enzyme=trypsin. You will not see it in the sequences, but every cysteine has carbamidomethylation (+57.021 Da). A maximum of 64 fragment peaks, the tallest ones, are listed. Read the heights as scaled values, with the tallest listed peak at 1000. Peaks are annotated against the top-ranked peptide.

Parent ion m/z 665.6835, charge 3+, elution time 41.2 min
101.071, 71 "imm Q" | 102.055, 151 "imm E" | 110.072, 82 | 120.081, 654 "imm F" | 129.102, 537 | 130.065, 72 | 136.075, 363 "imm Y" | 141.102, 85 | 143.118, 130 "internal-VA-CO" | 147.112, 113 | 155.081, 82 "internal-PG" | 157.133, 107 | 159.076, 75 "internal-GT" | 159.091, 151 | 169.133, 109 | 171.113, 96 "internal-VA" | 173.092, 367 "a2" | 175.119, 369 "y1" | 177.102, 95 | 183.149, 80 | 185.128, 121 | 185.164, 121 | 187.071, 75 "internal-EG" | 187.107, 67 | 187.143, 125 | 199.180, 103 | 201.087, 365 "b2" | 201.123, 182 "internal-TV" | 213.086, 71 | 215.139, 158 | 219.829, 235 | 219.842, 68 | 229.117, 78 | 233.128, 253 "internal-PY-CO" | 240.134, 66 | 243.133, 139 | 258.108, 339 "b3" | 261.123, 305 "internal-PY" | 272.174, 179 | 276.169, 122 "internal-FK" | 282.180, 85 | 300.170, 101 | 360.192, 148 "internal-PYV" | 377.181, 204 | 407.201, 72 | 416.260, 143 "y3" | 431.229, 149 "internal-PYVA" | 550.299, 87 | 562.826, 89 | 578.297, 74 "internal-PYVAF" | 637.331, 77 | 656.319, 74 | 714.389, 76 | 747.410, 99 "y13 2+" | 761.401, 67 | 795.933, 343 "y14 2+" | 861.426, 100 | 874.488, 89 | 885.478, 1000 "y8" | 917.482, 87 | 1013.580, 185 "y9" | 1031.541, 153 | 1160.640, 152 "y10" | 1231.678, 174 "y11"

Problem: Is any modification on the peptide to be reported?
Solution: No, there is none to report.

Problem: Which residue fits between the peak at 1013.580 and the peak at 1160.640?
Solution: Peak-to-peak difference 147.060; matches phenylalanine (F), residue mass 147.068.

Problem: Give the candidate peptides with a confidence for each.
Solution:
  AEGFPYVAFKPGTVDQIR (confidence 99%)

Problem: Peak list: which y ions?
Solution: y1, y3, y8, y9, y10, y11, y13 and y14.

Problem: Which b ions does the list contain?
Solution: b2 and b3.